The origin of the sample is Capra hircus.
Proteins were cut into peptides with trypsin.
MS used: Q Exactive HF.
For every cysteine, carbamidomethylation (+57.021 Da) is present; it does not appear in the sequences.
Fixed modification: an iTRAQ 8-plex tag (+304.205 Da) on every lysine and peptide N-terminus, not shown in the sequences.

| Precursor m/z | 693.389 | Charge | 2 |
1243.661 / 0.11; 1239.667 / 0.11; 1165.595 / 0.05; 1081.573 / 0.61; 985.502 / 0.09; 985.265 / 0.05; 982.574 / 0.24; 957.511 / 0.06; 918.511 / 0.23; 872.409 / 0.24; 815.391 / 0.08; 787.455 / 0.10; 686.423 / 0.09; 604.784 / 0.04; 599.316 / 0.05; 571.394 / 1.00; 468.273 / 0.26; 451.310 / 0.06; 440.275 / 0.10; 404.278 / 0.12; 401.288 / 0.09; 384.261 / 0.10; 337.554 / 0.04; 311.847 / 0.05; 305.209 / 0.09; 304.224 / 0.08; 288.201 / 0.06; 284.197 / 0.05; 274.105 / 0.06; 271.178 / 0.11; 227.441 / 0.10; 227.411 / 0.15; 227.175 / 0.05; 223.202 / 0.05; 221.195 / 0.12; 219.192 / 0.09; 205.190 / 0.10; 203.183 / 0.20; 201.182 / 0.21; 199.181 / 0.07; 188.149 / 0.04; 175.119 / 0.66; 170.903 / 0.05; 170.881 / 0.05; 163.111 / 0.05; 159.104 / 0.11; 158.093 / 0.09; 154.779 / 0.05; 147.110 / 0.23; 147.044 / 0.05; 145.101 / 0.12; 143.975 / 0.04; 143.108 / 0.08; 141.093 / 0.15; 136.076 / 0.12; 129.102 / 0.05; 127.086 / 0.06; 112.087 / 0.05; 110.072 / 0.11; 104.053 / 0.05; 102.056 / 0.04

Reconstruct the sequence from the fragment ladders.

Precursor (2+) at m/z 693.389: neutral mass 1384.763 Da.

The y series goes from the C-terminus, and its starting value is water plus a proton (19.018):
y1 175.119: +156.101 = R
y2 288.201: +113.082 = L/I
y3 401.288: +113.087 = L/I
y5 571.394: +170.106 = a gap consistent with A + V, or G + L/I
y6 686.423: +115.029 = D
y7 787.455: +101.032 = T
y8 918.511: +131.056 = M
Last y -> MH+ (whole peptide): 467.26 = Y with the terminal +304.21

From the N-terminus, the b series, with one proton (1.007) as its origin:
b1 468.273: +467.266 = Y with the terminal +304.21
b2 599.316: +131.043 = M
b4 815.391: +216.075 = a gap consistent with D + T, or E + S
b5 872.409: +57.018 = G
b6 985.502: +113.093 = L/I
From the final b ion to the whole peptide (MH+ minus water): 382.26 = a stretch that the mass alone does not identify

We match the spectrum to YMTDGILLR, calculated mass 1384.769 Da. The ladders do not distinguish L from I.

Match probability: 99%
Identified fragments:
104.053,Imm-M
112.087,Imm-R-NH3
136.076,Imm-Y
158.093,y1-NH3
175.119,y1
199.181,internal IL-CO
227.175,internal IL
271.178,y2-NH3
274.105,internal TDG
284.197,internal GIL
288.201,y2
384.261,y3-NH3
401.288,y3
440.275,a1
468.273,b1
571.394,y5
599.316,b2
686.423,y6
787.455,y7
815.391,b4
872.409,b5
918.511,y8
985.502,b6